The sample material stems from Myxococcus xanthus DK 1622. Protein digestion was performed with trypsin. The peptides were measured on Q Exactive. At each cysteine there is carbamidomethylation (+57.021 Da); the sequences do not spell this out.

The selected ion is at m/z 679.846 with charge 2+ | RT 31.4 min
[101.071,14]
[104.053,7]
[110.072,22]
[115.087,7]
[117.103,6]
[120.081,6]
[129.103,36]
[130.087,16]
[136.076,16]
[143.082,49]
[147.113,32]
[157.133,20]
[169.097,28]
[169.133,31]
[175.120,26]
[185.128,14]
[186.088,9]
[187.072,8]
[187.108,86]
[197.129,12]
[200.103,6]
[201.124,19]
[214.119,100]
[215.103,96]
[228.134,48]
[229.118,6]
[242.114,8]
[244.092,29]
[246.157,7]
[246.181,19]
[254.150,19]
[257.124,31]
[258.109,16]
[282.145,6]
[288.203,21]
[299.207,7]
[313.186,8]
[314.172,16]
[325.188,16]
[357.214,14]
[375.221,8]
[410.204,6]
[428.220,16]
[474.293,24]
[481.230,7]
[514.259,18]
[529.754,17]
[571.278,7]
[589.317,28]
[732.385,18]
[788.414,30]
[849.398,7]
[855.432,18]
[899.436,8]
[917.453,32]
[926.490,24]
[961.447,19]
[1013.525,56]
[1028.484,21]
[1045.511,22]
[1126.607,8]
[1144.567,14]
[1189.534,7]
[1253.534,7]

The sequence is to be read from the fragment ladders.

Converting the precursor at m/z 679.846 (2+) to neutral mass gives 1357.677 Da.

For the y series, read from the C-terminus and start from water plus a proton (19.018):
y1 147.113: +128.095 = K
y2 246.181: +99.068 = V
y3 375.221: +129.040 = E
y4 474.293: +99.072 = V
y5 589.317: +115.024 = D
y7 788.414: +199.097 = a gap consistent with A + Q
y8 917.453: +129.039 = E
y9 1045.511: +128.058 = Q
y10 1144.567: +99.056 = V
From the last y ion to the intact peptide (MH+): 214.12 = a gap consistent with L/I + T

b series from the N-terminal end, starting value H+ (1.007):
b2 215.103: +214.096 = a gap consistent with D + V
b3 314.172: +99.069 = V
b5 571.278: +257.106 = a gap consistent with A + W, or E + Q

Putting the steps together: [214.096 Da]VQE[199.097 Da]DVEVK. This is not a full sequence.

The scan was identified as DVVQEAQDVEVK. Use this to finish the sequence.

Gap 214.096 -> DV (214.095)
Gap 199.097 -> AQ (199.096)
Total: 1357.673 Da calculated, 1357.677 Da from the precursor.

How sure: 0.99
Annotation:
y1: 147.113
y2: 246.181
y3: 375.221
y4: 474.293
y5: 589.317
y7: 788.414
y8: 917.453
y9: 1045.511
y10: 1144.567
b2: 215.103
b3: 314.172
b5: 571.278
y1-18: 129.103
y1-17: 130.087
y3-18: 357.214
y8-18: 899.436
y9-17: 1028.484
y9-18^2+: 514.259
a2: 187.108
imm. Q: 101.071